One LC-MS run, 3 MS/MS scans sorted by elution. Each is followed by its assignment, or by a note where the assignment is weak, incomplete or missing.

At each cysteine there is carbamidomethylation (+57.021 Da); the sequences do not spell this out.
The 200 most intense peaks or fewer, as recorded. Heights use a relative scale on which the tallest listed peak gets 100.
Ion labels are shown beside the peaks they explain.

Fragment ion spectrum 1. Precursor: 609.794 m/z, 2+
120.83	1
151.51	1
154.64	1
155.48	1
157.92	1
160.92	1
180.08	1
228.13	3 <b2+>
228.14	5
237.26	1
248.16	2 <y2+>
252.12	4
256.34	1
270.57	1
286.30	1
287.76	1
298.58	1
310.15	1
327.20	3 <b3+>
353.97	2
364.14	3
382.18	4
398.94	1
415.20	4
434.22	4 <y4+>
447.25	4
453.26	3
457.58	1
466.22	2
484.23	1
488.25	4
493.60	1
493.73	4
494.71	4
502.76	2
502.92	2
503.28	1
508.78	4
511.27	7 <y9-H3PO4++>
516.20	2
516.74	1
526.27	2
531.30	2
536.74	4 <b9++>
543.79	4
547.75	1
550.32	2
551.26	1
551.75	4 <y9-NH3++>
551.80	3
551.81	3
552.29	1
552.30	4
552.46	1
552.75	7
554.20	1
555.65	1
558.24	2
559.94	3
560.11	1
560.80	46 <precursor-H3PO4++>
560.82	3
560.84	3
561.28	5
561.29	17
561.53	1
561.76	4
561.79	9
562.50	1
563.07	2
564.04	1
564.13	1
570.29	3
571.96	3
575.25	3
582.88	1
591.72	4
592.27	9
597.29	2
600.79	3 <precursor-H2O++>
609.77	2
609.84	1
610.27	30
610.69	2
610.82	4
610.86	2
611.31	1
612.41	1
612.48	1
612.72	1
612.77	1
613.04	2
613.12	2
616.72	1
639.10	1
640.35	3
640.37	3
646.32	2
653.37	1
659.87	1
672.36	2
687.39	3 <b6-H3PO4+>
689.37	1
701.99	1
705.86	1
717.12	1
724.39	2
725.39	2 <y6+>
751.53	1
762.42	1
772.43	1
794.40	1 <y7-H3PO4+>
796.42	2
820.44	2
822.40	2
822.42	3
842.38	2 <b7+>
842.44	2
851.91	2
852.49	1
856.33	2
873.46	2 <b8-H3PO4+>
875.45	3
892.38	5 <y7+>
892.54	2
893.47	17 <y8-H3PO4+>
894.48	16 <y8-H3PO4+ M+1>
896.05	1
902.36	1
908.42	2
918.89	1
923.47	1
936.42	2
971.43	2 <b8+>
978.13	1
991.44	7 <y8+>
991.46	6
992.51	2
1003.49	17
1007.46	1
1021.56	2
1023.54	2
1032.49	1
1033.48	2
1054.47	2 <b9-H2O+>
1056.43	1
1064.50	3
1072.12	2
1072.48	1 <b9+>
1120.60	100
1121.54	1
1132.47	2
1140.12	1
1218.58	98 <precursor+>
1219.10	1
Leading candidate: VQVS[Phospho]YKGETK [0.99]
Protein match: Heat shock 70 kDa protein 1A (HSPA1A, P0DMV8)
Position in protein: 103-112
Observed mass: 1217.573 Da

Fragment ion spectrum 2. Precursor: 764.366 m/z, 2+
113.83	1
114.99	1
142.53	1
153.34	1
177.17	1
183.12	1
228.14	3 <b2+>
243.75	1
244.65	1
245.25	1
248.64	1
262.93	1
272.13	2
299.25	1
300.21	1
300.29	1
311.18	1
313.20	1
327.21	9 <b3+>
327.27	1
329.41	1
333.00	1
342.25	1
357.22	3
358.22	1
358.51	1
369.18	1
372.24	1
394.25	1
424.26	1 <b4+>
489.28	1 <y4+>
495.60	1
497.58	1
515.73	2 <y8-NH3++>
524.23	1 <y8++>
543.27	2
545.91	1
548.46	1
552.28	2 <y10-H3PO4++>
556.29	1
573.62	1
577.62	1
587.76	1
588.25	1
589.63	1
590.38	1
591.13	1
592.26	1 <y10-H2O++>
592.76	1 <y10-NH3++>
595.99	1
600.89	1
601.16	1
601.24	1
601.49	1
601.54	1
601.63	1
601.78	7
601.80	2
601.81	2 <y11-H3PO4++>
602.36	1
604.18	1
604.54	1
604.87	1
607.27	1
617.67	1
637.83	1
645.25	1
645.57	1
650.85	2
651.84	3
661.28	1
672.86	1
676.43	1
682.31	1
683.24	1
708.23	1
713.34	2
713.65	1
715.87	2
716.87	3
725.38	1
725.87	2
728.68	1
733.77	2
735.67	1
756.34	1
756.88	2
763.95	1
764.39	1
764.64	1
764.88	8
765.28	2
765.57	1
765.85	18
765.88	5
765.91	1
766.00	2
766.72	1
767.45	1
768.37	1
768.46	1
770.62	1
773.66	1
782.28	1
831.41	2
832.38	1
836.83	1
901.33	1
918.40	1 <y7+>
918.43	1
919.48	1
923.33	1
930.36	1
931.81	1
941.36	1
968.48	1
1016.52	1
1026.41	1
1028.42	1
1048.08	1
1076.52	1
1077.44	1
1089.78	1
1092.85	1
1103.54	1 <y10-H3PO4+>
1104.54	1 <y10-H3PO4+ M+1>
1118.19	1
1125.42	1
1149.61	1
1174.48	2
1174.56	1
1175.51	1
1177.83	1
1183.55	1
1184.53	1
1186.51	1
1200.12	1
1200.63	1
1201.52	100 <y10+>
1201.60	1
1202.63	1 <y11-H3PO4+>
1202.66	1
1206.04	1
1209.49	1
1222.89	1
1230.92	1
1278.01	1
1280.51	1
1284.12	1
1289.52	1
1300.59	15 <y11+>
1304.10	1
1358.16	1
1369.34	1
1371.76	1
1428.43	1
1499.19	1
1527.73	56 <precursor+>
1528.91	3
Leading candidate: NLVPGES[Phospho]VYGEKR [0.55]; NLVPGESVY[Phospho]GEKR [0.35]
Protein match: rRNA 2'-O-methyltransferase fibrillarin (FBL, P22087)
Position in protein: 110-122
Observed mass: 1526.717 Da

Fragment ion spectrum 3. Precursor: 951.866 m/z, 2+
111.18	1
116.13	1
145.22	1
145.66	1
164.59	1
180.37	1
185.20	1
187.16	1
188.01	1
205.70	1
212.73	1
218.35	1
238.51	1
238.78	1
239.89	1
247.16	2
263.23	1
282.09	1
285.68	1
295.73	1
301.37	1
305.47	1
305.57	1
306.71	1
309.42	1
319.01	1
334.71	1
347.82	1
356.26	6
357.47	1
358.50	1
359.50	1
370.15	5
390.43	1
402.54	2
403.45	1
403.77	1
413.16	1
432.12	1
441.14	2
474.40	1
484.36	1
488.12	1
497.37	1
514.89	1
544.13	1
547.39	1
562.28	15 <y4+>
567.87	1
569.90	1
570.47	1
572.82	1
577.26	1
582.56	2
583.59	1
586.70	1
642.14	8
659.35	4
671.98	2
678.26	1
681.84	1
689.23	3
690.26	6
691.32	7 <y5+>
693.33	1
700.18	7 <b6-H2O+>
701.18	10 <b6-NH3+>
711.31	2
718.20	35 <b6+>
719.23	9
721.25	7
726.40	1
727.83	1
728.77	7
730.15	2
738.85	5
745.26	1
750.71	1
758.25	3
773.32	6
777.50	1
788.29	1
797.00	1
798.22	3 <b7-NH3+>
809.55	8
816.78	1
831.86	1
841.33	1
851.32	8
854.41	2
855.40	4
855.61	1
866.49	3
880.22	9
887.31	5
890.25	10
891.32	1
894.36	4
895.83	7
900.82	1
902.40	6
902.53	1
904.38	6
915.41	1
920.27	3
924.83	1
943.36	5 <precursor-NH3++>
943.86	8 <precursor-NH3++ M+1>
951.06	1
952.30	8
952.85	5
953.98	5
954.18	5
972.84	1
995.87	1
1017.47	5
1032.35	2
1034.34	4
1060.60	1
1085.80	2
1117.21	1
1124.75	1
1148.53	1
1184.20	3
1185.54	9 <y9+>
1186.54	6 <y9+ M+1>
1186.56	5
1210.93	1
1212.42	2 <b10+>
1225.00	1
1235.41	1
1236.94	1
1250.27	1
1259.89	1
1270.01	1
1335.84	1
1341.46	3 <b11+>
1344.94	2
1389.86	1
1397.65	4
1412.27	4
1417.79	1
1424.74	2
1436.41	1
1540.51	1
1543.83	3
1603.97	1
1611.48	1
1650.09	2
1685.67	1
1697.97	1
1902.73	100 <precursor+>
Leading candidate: SSDANY[Phospho]PAYYESWNR [0.60]; another sequence or form [0.40]
Observed mass: 1901.717 Da

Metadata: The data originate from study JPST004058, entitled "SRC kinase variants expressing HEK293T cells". Sample origin: Homo sapiens. The sample: strain: HEK293T; material: cell lysate; extract: TiO2 phosphopeptide enrichment. Proteolysis was carried out with trypsin.